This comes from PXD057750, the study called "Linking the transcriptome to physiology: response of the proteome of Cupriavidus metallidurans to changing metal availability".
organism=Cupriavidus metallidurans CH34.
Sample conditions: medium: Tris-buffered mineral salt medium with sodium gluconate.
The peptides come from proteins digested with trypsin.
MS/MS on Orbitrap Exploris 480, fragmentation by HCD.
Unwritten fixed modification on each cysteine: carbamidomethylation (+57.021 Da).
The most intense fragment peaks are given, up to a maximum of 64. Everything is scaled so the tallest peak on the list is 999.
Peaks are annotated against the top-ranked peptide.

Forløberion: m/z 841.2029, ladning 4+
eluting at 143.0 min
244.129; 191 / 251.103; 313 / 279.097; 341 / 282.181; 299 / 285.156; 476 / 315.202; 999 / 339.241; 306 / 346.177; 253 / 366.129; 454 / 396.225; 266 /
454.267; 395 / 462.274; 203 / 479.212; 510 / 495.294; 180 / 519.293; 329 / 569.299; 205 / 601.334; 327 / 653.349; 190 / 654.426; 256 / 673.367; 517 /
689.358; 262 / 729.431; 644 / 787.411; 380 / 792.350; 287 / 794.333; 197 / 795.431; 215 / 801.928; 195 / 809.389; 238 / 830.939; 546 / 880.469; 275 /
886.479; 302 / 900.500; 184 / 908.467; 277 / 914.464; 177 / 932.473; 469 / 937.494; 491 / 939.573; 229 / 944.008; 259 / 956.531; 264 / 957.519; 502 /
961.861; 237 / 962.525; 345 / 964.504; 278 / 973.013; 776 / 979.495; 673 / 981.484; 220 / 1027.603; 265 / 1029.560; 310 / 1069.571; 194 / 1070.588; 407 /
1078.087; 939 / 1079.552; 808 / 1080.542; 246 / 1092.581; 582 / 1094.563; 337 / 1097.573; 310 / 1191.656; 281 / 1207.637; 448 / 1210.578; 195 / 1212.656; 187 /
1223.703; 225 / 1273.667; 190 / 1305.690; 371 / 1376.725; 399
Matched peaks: none
Best match: none found
Observed mass: 3360.782 Da